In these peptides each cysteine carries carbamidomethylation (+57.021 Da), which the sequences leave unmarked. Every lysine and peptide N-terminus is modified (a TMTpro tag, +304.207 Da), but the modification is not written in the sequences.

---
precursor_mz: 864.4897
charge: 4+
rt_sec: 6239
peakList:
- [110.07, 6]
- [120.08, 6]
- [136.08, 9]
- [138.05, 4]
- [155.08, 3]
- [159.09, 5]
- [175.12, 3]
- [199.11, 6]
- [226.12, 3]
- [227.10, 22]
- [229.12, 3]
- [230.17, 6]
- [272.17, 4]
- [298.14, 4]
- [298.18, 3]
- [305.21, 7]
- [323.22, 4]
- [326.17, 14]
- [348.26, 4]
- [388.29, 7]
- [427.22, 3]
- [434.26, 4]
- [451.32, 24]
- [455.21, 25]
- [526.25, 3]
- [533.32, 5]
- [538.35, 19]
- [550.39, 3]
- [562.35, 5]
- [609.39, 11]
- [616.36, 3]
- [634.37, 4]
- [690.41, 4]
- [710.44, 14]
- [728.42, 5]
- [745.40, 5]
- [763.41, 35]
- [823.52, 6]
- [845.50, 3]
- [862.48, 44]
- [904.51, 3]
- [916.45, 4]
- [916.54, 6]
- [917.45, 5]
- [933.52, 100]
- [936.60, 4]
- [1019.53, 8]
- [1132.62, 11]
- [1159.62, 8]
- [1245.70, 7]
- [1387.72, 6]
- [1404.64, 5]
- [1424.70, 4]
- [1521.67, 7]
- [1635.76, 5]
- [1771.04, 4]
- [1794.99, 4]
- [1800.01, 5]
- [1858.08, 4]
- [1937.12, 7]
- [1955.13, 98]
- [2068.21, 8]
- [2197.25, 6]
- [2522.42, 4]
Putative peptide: EVTEVAPEVEIPSSAKEDLLTASK 0.99
Modified residues: only the fixed ones
Molecular formula: C134[13C]21H259N29[15N]6O51
Monoisotopic mass: 3453.9276 Da
Share of listed intensity explained: 77%
Bonds covered: 18 of 23
From protein: Microtubule-associated protein (Map2, A0A8I6GHK9)
Protein positions: 296-319
Protein's organism: Rattus norvegicus
Order taken from the database: P7-E8, S14-D18
Assigned peaks: 451.32 [y1], 538.35 [y2], 609.39 [y3], 710.44 [y4], 823.52 [y5], 936.60 [y6], 1771.04 [y11], 1858.08 [y12], 1955.13 [y13], 2068.21 [y14], 2197.25 [y15], 2522.42 [y18], 434.26 [b1], 533.32 [b2], 634.37 [b3], 763.41 [b4], 862.48 [b5], 933.52 [b6], 1159.62 [b8], 1387.72 [b10], 1937.12 [y13-H2O], 616.36 [b3-H2O], 745.40 [b4-H2O], 199.11 [internal PE-CO], 227.10 [internal PE], 229.12 [internal EV], 298.14 [internal APE], 298.18 [internal IPS], 326.17 [internal PEV], 427.22 [internal EIPS], 455.21 [internal PEVE], 562.35 [internal KE], 904.51 [internal PSSAKE], 305.21 [intact tag]

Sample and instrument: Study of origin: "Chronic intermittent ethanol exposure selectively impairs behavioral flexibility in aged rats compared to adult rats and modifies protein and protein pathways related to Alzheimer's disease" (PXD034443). The sample is from Rattus norvegicus. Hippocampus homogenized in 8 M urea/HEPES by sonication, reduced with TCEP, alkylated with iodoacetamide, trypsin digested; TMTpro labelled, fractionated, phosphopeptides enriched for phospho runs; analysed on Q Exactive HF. Recorded for this sample: material: hippocampus; time: aged (70 weeks old at start); extract: phosphopeptide enrichment; tmt mix: ethanol gavage and water gavage rats; fraction: 11. Digestion of the proteins employed trypsin. What were the spectra measured on? Q Exactive HF.